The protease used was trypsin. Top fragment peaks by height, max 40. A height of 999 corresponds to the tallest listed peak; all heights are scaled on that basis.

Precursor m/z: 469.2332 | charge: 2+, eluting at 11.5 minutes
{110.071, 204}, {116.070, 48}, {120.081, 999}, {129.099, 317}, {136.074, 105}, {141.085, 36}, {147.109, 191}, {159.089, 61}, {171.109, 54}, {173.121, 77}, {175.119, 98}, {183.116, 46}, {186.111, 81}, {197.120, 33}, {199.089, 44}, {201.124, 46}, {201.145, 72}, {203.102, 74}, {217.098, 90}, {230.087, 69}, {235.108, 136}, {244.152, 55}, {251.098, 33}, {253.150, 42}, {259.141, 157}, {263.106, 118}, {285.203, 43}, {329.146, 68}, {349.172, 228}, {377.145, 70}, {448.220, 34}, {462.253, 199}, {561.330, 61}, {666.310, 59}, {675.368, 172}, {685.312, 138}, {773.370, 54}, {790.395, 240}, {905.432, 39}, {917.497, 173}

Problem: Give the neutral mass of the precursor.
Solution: 936.452 Da; that is (m/z − 1.00728) times 2.

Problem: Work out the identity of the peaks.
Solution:
y3 +SDK	349.172
y4 +I	462.253
y5 +V	561.330
y6 +N	675.368
y7 +D	790.395
b2 +FD	263.106
b3 +N	377.145
y7-17	773.370
a2	235.108
internal IS	201.124
internal DNV	329.146
Imm-F	120.081

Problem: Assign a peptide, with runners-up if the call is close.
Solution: FDNVISDK (prob. 99%)

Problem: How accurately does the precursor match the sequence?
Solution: Theoretical m/z = 469.2349, thus error = -3.6 ppm.

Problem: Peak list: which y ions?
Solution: y3, y4, y5, y6 and y7.